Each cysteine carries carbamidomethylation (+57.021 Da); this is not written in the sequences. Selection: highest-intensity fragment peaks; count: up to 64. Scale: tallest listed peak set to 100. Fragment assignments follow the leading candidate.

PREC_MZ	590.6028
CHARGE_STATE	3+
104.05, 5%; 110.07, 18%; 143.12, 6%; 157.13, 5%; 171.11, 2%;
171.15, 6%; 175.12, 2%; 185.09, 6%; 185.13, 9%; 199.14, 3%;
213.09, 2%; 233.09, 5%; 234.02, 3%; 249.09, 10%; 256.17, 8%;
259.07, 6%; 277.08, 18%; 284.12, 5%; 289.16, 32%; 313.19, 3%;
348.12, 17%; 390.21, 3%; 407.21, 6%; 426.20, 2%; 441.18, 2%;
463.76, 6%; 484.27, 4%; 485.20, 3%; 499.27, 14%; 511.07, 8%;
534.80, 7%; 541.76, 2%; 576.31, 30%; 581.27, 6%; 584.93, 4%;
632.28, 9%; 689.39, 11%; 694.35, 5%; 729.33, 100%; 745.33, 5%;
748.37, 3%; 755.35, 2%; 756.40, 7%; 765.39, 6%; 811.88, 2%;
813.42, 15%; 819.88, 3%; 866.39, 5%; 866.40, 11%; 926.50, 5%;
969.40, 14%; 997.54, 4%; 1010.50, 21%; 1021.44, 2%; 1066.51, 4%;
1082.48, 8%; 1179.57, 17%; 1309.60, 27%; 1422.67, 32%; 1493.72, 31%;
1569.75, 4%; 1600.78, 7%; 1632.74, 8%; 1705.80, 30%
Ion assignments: y1 (175.12), y2 (289.16), y5 (632.28), y6 (729.33), y7 (866.40), y9 (1066.51), y11 (1309.60), y12 (1422.67), y13 (1493.72), y14^2+ (811.88), b2 (277.08), b3 (348.12), b2-64 (213.09), b2-18 (259.07), b3-64 (284.12), a2 (249.09), precursor-17^3+ (584.93), internal AI-28 (157.13), internal AI (185.13), internal PPMD (441.18), imm M (104.05), imm H (110.07)
Peptide: M[+15.9949]EAINESLHPPMDNR (prob. 99%)
PTMs: oxidation on M1; Formula: C72H116N22O26S2; Theoretical neutral mass: 1768.7873 Da; Precursor mass error: -0.4 ppm; Intensity explained: 53%; Bond coverage: 10 of 14; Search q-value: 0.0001; Protein match: Arabinose operon regulatory protein (araC, P0A9E1); Taxon: Escherichia coli

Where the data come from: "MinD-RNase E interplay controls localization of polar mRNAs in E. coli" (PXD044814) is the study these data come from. This one is from Escherichia coli. Minicells purified and lysed; anti-GFP pull-down of MS2-GFP-bound mRNA-protein complexes; on-bead trypsin digestion, C18 stage tips; nano-UPLC (Easy-nLC1000) 240-min gradient on Q Exactive Plus, HCD; MaxQuant/Perseus analysis. Sample details: strain: chi1488 (minicell-producing); material: minicells (cell poles); extract: anti-GFP pull-down of MS2-GFP-bound RNA, on-bead tryptic digest. Proteolysis: trypsin. The experiment used Q Exactive Plus as its mass spectrometer. Processing: isotope clusters collapsed and converted to charge 1; other peaks left as measured.